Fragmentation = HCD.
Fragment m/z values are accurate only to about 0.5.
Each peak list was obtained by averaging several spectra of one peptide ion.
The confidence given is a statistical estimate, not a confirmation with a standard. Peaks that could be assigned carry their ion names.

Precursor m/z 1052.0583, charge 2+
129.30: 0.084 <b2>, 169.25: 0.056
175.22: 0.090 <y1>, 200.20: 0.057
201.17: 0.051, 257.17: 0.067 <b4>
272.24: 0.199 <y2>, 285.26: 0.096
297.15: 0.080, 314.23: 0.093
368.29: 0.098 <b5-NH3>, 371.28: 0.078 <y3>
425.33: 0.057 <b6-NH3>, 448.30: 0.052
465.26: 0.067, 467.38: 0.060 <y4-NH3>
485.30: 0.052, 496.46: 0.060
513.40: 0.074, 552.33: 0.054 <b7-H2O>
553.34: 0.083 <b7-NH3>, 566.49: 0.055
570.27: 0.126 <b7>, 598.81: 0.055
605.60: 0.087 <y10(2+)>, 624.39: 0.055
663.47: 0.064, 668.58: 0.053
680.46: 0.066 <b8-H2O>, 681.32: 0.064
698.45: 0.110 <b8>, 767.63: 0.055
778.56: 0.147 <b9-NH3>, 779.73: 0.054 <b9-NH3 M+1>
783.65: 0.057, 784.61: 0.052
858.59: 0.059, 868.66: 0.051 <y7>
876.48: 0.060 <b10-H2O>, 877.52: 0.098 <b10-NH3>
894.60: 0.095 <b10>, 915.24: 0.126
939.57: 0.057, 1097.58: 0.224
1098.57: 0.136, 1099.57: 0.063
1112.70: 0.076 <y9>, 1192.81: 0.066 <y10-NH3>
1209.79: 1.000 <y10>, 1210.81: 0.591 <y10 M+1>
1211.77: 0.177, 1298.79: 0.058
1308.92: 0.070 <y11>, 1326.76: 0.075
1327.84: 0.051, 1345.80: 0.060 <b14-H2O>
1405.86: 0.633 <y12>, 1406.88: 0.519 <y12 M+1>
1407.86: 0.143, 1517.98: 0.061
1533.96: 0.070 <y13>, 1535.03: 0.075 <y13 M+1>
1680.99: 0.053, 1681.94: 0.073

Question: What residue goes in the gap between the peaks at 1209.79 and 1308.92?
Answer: Observed 99.13, residue mass 99.07, matched to valine (V).

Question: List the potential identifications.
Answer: GAGAQGQQPVPPFQQQIVPR
Match confidence: firm
Competing matches: -

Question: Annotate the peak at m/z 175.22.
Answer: The peak at m/z 175.22 is y1: the last residue (R), charge 1+.

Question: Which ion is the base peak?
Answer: m/z: 1209.79 | Ion: y10 | Description: the last 10 residues (PPFQQQIVPR), charge 1+

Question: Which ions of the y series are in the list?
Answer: y1, y2, y3, y7, y9, y10, y11, y12 and y13.

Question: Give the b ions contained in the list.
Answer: b2, b4, b7, b8 and b10.